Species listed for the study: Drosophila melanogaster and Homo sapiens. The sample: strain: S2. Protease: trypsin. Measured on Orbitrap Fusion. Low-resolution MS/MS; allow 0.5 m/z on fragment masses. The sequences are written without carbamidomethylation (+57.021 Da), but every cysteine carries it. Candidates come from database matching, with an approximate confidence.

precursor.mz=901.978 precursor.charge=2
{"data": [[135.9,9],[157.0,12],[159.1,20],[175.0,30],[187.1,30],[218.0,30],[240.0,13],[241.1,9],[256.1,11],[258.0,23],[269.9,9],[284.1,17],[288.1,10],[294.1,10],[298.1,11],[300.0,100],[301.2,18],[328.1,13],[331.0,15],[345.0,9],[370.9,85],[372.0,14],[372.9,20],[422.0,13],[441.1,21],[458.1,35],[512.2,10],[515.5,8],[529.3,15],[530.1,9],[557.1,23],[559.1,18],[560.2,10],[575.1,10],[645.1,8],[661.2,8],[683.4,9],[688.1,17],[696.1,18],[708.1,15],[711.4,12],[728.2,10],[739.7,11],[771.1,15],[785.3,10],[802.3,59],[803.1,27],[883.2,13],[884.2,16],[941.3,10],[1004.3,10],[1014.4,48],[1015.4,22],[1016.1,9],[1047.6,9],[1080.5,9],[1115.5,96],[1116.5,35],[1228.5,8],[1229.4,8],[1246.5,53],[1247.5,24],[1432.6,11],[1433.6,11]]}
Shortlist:
1) DAIAWMTLVNETLGIR (secure)
PTMs: none
Molecular formula: C80H131N21O24S
Calculated monoisotopic mass: 1801.9397 Da
Backbone bonds with an ion: 12 of 15
Stretches of unproven order: D1-A2, L8-V9, N10-E11
Peak annotations:
300.0 b3
1115.5 y10
370.9 b4
802.3 y7
1246.5 y11
1014.4 y9
1116.5 y10 isotope
458.1 y4
187.1 b2
175.0 y1
803.1 y7 isotope
1247.5 y11 isotope
557.1 b5
1015.4 y9 isotope
441.1 y4-NH3
159.1 imm. W
559.1 y5
688.1 b6 or y6
884.2 b8-H2O or y8-NH3
771.1 b7-H2O
372.0 b4 isotope
328.1 y3-NH3
883.2 y8-H2O
157.0 y1-H2O
1433.6 y12 isotope
1432.6 y12
288.1 y2
785.3 y7-NH3
345.0 y3
1228.5 y11-H2O